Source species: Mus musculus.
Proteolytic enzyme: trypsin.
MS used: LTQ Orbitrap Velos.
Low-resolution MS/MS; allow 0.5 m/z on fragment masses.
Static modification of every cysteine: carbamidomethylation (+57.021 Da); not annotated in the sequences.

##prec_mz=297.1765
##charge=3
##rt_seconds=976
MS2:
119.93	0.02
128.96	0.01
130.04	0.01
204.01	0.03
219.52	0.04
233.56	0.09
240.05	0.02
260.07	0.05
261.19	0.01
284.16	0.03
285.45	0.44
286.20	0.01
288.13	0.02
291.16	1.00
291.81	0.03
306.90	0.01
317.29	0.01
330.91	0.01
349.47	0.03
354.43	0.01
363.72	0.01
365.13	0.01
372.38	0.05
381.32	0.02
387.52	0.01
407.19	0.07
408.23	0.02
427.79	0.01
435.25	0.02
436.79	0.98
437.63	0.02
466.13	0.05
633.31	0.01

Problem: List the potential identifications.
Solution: QKPEFLK (confidence 0.99)

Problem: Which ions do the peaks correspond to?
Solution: 291.16: precursor-H2O^3, 233.56: b(4)-H2O^2 or b(4)-NH3^2, 407.19: y(3), 381.32: y(6)^2, 119.93: imm F, 408.23: y(3) iso1

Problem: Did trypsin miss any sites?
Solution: None present.

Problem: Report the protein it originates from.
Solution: Glutathione S-transferase Mu 3 (Gstm3, P19639), residues 123 to 129 (not unique: other genes encoding it, 1).

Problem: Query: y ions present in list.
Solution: y3 and y6.

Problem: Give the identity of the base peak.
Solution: m/z 291.16 represents precursor-H2O^3, namely the whole peptide after loss of water.